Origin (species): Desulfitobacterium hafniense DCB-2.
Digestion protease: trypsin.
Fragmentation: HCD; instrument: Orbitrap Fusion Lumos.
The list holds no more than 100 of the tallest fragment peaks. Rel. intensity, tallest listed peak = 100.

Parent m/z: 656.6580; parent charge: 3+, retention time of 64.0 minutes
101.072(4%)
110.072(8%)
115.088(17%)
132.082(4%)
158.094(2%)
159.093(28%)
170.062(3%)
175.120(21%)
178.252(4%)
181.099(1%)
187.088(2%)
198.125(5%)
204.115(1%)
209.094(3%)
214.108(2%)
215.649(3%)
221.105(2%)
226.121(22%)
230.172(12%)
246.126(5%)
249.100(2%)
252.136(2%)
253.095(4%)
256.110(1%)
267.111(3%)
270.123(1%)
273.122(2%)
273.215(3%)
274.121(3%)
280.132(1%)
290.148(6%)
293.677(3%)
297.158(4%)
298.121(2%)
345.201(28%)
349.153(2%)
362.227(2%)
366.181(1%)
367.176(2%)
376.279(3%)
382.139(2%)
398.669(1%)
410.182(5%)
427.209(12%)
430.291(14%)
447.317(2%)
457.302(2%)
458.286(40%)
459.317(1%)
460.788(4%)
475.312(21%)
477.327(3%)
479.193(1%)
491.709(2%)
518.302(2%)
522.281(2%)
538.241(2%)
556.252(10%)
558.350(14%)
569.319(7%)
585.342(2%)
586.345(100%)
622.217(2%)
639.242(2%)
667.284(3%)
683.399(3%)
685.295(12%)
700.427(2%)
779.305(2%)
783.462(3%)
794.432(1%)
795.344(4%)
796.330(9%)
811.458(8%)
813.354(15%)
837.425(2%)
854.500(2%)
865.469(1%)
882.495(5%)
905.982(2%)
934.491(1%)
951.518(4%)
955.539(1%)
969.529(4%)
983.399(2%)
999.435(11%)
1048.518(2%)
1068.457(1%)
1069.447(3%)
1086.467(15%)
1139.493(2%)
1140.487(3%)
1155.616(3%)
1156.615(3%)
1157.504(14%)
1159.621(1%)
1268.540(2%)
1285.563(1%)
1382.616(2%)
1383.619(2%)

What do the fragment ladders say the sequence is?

At charge 3+, a precursor m/z of 656.6580 gives a neutral mass of 1966.952 Da.

The y-ion series, read from the C-terminus, with a start of 19.018 (water plus a proton):
y1 175.120: +156.102 = R
y2 290.148: +115.028 = D
y3 427.209: +137.061 = H
y4 556.252: +129.043 = E
y5 685.295: +129.043 = E
y6 813.354: +128.059 = Q
y7 999.435: +186.081 = W
y8 1086.467: +87.032 = S
y9 1157.504: +71.037 = A
y10 1285.563: +128.059 = Q
y11 1382.616: +97.053 = P
Remaining mass between the last y ion and MH+: 585.34 = a gap of unknown composition

Reading the b ions from the N-terminus, with a proton (1.007) as the start:
b1 345.201: +344.194 = D with the terminal +229.16
b2 458.286: +113.085 = L/I
b3 586.345: +128.059 = Q
b4 683.399: +97.054 = P
b5 811.458: +128.059 = Q
b6 882.495: +71.037 = A
b7 969.529: +87.034 = S
b8 1155.616: +186.087 = W

The matching sequence is [TMT6plex]-DIQPQASWQEEHDR, which has a calculated mass of 1966.934 Da. The mass differences alone cannot distinguish L from I.

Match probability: 0.99
Identified fragments:
mz,ion
175.120,y1
290.148,y2
427.209,y3
214.108,y3++
556.252,y4
685.295,y5
813.354,y6
999.435,y7
1086.467,y8
1157.504,y9
1285.563,y10
1382.616,y11
345.201,b1
458.286,b2
586.345,b3
683.399,b4
811.458,b5
882.495,b6
969.529,b7
1155.616,b8
158.094,y1-NH3
273.122,y2-NH3
410.182,y3-NH3
538.241,y4-H2O
667.284,y5-H2O
795.344,y6-H2O
796.330,y6-NH3
398.669,y6-NH3++
491.709,y7-NH3++
1068.457,y8-H2O
1069.447,y8-NH3
1139.493,y9-H2O
1140.487,y9-NH3
1268.540,y10-NH3
569.319,b3-NH3
794.432,b5-NH3
865.469,b6-NH3
951.518,b7-H2O
430.291,a2
558.350,a3
783.462,a5
854.500,a6
198.125,int QP-CO
226.121,int QP
246.126,int SW-CO
249.100,int EH-H2O
253.095,int HD
256.110,int SW-H2O
267.111,int EH
274.121,int SW
297.158,int PQA
382.139,int EHD
101.072,Imm-Q
110.072,Imm-H
159.093,Imm-W
230.172,whole tag
1156.615,b8 iso1
1383.619,y11 iso1